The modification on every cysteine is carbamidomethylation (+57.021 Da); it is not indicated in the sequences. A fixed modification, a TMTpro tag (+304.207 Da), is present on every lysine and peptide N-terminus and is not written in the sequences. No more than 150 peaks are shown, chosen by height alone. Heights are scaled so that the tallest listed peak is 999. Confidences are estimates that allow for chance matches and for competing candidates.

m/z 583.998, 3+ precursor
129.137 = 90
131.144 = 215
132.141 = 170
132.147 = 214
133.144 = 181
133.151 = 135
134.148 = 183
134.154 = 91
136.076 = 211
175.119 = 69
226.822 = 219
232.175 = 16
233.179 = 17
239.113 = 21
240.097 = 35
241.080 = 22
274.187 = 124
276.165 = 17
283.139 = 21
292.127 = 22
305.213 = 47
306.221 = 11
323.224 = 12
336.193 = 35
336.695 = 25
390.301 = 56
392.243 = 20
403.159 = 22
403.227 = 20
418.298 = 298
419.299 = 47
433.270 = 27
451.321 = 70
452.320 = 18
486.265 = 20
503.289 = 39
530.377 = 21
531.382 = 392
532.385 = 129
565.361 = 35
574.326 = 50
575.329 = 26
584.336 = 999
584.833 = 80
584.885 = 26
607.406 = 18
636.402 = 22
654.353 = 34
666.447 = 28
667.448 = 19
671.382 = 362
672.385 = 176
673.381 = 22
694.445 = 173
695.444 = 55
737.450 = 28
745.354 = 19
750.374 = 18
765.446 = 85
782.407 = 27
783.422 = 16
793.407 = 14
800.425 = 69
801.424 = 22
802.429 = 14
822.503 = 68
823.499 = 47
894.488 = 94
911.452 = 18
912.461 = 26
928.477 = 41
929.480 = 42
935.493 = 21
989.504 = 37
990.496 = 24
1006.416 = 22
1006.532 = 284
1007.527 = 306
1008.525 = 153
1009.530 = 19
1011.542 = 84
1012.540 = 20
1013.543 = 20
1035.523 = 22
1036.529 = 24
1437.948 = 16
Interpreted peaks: 129.137 [reporter ion] | 131.144 [reporter ion] | 132.141 [reporter ion] | 132.147 [reporter ion] | 133.144 [reporter ion] | 133.151 [reporter ion] | 134.148 [reporter ion] | 134.154 [reporter ion] | 136.076 [imm Y] | 175.119 [y1+] | 276.165 [y2+] | 283.139 [int(PAN)] | 292.127 [int(YQ)] | 305.213 [tag ion] | 336.193 [y6++] | 336.695 [y6++ iso1] | 390.301 [a1+] | 418.298 [b1+] | 419.299 [b1+ iso1] | 486.265 [y4-NH3+] | 503.289 [y4+] | 531.382 [b2+] | 532.385 [b2+ iso1] | 574.326 [y5+] | 575.329 [y5+ iso1] | 654.353 [y6-NH3+] | 666.447 [a3+] | 667.448 [a3+ iso1] | 671.382 [y6+] | 672.385 [y6+ iso1] | 694.445 [b3+] | 695.444 [b3+ iso1] | 782.407 [y7-H2O+] | 800.425 [y7+] | 801.424 [y7+ iso1] | 802.429 [y7+ iso2] | 822.503 [b4+] | 823.499 [b4+ iso1] | 911.452 [y8-NH3+] | 928.477 [y8+] | 929.480 [y8+ iso1]
Ranked matches: {"LLYQQEPANLTR": 0.99}
Bond coverage: 10 of 11
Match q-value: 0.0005
Measured neutral mass: 1748.972 Da

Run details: The proteins underwent trypsin digestion. The peptides were measured on Orbitrap Fusion Lumos.